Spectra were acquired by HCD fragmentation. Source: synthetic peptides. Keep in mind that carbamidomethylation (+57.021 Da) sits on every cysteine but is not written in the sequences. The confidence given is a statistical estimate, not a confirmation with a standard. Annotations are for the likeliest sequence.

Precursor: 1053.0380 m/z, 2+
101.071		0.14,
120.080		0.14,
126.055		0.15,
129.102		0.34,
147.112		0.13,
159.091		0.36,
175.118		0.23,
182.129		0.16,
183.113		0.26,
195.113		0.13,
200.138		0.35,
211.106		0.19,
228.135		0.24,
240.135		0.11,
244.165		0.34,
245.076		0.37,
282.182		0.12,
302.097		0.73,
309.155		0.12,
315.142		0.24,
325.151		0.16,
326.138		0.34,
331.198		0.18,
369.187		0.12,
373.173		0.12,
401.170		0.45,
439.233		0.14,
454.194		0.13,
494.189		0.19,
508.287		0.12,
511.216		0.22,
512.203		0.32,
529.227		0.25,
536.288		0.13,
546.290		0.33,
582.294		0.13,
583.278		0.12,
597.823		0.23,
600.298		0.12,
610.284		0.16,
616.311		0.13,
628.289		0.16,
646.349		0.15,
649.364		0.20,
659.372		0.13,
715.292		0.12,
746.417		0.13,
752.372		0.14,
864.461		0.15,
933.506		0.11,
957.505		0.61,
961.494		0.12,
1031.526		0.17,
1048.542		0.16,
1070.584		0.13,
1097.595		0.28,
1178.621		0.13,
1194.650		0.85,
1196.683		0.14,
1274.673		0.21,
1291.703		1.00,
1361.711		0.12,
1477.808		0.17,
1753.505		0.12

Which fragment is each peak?
| m/z | ion |
|---|---|
| 1291.703 | y_12 |
| 1194.650 | y_11 |
| 302.097 | internal-DEG |
| 401.170 | internal-VDEG |
| 245.076 | internal-DE |
| 159.091 | imm. W |
| 200.138 | a_2 |
| 244.165 | y_2 |
| 129.102 | y_1-H2O |
| 326.138 | b_3-NH3 |
| 546.290 | y_5 |
| 512.203 | b_5-NH3 |
| 1097.595 | y_10 |
| 529.227 | b_5 |
| 228.135 | b_2 |
| 597.823 | y_11++ |
| 511.216 | b_5-H2O |
| 1274.673 | y_12-NH3 |
| 649.364 | internal-PPNNLL |
| 211.106 | b_2-NH3 |
| 331.198 | y_3 |
| 325.151 | b_3-H2O |
| 628.289 | b_6 |
| 610.284 | b_6-H2O |
| 646.349 | y_12++ |
| 101.071 | a_1 |
| 439.233 | internal-PNNL |
| 454.194 | b_4-H2O |
| 195.113 | internal-PP |
| 659.372 | y_6 |
| 147.112 | y_1 |
| 600.298 | a_6 |
| 309.155 | internal-PPN |

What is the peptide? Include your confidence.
{"QVDEGVWPPPNNLLSQSPK": "99%"}

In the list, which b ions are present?
b2, b5 and b6.